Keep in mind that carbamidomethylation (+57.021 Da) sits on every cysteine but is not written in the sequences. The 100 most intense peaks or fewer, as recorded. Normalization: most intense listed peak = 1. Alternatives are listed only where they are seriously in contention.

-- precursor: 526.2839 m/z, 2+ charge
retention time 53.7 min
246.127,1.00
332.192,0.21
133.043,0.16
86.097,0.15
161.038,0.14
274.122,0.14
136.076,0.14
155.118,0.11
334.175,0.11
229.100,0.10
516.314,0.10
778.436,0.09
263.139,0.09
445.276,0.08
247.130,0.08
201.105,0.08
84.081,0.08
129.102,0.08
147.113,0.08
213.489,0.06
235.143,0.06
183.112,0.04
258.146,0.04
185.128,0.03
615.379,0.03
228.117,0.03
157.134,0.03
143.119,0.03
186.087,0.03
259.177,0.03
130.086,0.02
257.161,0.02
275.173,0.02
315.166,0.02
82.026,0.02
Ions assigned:
- y1 +K, 147.113
- y2 +Q, 275.173
- y3 +G, 332.192
- y4 +I, 445.276
- y5 +A, 516.314
- y6 +V, 615.379
- y7 +Y, 778.436
- b2 +CI, 274.122
- y1-18, 129.102
- y1-17, 130.086
- y2-18, 257.161
- y2-17, 258.146
- y3-17, 315.166
- a1, 133.043
- a2, 246.127
- int AI-28, 157.134
- int AI, 185.128
- int GQ, 186.087
- int YV-28, 235.143
- int YV, 263.139
- int YVA, 334.175
- imm(K-17), 84.081
- imm(L/I), 86.097
- imm(Y), 136.076
- a2 M+1, 247.130
ID: CIYVAIGQK
Match confidence: near certain, 99%
Other contenders: nothing close
Modified residues: only the fixed ones
Theoretical neutral mass: 1050.5532 Da
Explained intensity: 82%
Bond coverage: 7 of 8
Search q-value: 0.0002
Neutral mass: 1050.553 Da
Residues whose order the peaks leave open: C1-I2

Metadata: The sample was taken from Microbacterium sp. LEw-1055. The sample: strain: Viu22. enzyme=trypsin. The data come from Q Exactive HF.